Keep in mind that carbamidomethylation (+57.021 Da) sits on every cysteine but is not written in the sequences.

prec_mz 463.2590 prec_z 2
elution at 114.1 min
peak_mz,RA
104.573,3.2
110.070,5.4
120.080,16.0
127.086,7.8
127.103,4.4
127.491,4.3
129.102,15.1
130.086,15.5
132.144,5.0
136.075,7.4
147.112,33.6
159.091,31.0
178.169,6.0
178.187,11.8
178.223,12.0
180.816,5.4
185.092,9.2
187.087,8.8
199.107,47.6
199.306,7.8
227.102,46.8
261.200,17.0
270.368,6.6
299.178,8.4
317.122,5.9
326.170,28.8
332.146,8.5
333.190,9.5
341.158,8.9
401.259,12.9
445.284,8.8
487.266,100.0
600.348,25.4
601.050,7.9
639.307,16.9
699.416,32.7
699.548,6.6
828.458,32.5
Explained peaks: 147.11 (y1), 333.19 (y2), 487.27 (y4), 600.35 (y5), 699.42 (y6), 828.46 (y7), 227.10 (b2), 326.17 (b3), 129.10 (y1-H2O), 130.09 (y1-NH3), 199.11 (a2), 341.16 (internal-PGW), 159.09 (imm W)
Call: PEVLPGWK
Assignment confidence: firm, 99%
PTMs: none; Elemental formula: C45H68N10O11; Calculated monoisotopic mass: 924.5069 Da; Bonds covered: 6 of 7; Species: Homo sapiens; Precursor neutral mass: 924.503 Da; Specificity: one end was not made by the enzyme

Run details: Sample origin: Homo sapiens. Proteins were digested with trypsin. The instrument in this experiment was Orbitrap Fusion Lumos.